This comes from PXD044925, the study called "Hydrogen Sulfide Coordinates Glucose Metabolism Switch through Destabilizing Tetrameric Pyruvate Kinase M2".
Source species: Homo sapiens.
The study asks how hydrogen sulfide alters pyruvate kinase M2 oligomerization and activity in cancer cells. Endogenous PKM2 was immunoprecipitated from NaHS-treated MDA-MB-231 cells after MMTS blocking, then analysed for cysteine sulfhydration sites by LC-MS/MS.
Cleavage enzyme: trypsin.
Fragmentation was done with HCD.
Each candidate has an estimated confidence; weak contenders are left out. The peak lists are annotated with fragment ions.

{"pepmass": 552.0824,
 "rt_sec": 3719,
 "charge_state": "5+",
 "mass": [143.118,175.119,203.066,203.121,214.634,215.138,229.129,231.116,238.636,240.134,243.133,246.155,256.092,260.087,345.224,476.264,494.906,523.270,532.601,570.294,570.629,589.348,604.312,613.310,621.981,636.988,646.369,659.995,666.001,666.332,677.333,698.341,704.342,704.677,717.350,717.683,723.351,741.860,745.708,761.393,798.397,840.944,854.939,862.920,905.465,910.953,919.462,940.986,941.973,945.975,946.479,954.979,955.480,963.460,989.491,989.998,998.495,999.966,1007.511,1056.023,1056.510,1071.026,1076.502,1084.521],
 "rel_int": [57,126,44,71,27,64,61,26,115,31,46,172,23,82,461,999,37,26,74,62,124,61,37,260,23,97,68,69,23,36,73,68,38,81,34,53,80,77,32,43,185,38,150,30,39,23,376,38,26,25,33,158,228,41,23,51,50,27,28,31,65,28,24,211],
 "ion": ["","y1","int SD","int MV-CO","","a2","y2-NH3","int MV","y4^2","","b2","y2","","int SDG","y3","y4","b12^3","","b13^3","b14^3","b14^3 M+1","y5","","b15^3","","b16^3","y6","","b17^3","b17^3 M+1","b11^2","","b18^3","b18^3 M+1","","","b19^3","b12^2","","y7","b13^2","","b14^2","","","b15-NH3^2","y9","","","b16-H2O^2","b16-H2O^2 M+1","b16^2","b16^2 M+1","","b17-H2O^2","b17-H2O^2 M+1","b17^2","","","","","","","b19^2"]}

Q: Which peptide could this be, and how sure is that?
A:
- IENHEGVRRFDEILEASDGIMVAR | near certain, 99%

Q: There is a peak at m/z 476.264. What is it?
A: The annotation at m/z 476.264 is y4, which stands for the last 4 residues (MVAR), charge 1+.

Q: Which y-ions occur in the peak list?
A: y1, y2, y3, y4, y5, y6, y7 and y9.